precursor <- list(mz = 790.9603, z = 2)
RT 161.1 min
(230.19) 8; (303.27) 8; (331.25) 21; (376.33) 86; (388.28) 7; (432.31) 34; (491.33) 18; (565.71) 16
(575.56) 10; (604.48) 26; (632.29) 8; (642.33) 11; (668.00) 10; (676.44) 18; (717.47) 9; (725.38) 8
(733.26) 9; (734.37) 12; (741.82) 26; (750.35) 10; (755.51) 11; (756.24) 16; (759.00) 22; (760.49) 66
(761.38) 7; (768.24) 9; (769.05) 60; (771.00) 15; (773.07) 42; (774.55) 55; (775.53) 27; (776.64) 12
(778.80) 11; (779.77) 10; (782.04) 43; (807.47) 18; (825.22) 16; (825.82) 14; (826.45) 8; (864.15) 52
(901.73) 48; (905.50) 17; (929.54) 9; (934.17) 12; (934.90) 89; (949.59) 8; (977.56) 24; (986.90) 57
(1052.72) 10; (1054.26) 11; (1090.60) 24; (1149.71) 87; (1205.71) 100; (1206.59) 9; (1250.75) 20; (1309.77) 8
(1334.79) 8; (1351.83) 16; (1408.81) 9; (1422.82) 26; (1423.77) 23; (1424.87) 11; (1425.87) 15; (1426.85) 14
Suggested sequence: (+229.16)-TTPFMGIIDK(+229.16) (confident)
Mods: a TMT 6/10/11-plex tag on the N-terminus and a TMT 6/10/11-plex tag on K10
Molecular formula: C67[13C]8H123N13[15N]2O19S
Monoisotopic mass: 1579.9049 Da
Bonds covered: 9 of 9
Protein match: Protein TANC2 (TANC2, Q9HCD6)
Position in protein: 1842-1851
Species: Homo sapiens
Neutral mass: 1579.906 Da
Order not shown by the fragments: none
Assignments:
m/z 376.33: y(1)
m/z 491.33: y(2)
m/z 604.48: y(3)
m/z 717.47: y(4)
m/z 774.55: y(5)
m/z 905.50: y(6)
m/z 1052.72: y(7)
m/z 1149.71: y(8)
m/z 575.56: y(8)^2+
m/z 1250.75: y(9)
m/z 331.25: b(1)
m/z 432.31: b(2)
m/z 676.44: b(4)
m/z 807.47: b(5)
m/z 977.56: b(7)
m/z 1090.60: b(8)
m/z 1205.71: b(9)
m/z 303.27: a(1)
m/z 949.59: a(7)
m/z 782.04: p-H2O^2+
m/z 775.53: y(5) isotope
m/z 1206.59: b(9) isotope

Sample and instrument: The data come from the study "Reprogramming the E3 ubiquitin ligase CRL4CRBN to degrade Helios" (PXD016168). The biological material was derived from Homo sapiens. Sample details: run type: fraction series; strain: Jurkat; material: cells; health: T-cell acute lymphoblastic leukemia cell line; time: 4 hours; tmt channels: vehicle (DMSO) x3, ALV1 1 µM, ALV2 1 µM; fraction: 22. The proteins were cleaved with trypsin. Tandem mass spectra were obtained on Orbitrap Fusion Lumos by means of CID fragmentation. The fragment scans are low resolution (about ±0.5 m/z).